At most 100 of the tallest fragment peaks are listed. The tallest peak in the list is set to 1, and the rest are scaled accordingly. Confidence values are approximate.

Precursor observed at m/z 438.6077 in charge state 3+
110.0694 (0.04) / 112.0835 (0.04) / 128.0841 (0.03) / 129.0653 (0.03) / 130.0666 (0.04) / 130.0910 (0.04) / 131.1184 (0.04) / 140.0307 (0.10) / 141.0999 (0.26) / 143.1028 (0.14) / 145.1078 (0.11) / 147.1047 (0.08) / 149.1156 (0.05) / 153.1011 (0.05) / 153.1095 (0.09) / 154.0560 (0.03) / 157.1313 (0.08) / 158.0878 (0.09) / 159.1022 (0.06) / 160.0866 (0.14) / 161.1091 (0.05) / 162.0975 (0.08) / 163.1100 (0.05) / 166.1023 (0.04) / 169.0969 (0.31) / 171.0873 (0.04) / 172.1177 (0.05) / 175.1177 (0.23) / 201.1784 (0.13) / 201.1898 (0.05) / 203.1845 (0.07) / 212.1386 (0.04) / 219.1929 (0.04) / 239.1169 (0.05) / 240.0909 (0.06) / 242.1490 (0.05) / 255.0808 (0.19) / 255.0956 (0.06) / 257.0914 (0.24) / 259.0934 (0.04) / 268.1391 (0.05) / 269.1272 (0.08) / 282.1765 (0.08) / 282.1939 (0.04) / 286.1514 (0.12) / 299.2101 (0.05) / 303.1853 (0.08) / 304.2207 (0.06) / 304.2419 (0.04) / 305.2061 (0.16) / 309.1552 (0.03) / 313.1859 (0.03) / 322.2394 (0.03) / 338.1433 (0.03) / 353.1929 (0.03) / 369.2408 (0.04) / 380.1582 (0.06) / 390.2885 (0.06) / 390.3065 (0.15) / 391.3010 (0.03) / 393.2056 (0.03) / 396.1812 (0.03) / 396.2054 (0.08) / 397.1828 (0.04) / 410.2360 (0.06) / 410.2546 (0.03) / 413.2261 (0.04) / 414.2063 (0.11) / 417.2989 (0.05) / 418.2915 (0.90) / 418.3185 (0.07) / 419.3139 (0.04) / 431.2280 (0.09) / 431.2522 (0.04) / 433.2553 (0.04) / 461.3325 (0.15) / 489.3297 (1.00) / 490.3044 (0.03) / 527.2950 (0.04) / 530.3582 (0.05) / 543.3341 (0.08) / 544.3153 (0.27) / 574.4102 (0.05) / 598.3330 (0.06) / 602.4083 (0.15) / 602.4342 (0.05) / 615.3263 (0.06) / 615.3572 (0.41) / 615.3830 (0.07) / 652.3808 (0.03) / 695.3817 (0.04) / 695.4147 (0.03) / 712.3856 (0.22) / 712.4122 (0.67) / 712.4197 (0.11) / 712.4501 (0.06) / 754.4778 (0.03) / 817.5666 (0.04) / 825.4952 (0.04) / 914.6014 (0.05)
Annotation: 141.0999 internal PA-CO, 169.0969 internal PA, 175.1177 y(1), 242.1490 internal LQ, 282.1765 internal ALP, 286.1514 y(2)-NH3, 313.1859 internal ALQ, 390.3065 a(1), 410.2360 internal PALQ, 414.2063 y(3)-NH3, 418.2915 b(1), 431.2280 y(3), 461.3325 a(2), 489.3297 b(2), 527.2950 y(4)-NH3, 544.3153 y(4), 574.4102 a(3), 598.3330 y(5)-NH3, 602.4083 b(3), 615.3572 y(5), 695.3817 y(6)-NH3, 712.4122 y(6), 825.4952 y(7)
Ranked matches:
1. [iTRAQ8plex]-LALPALQQR (confident)
Chemical formula: C52[13C]7H104N17[15N]O15 | Intensity explained: 52% | Protein: Histone deacetylase 4 (Hdac4, Q6NZM9) | Taxon: Mus musculus | Observed mass: 1312.801 Da

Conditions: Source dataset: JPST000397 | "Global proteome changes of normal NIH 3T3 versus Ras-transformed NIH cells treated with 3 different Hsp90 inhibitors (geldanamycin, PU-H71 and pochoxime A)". Sampled organism(s): Mus musculus. Conditions of this sample: material: cultured fibroblast cells; time: 24 h treatment; medium: DMEM with 10% fetal bovine serum; mixed in run: normal NIH-3T3 and Ras-transformed NIH-3T3 cells treated with vehicle (DMSO), geldanamycin, PU-H71 or pochoxime A. The digestion used trypsin. The measurements were made on TripleTOF 5600.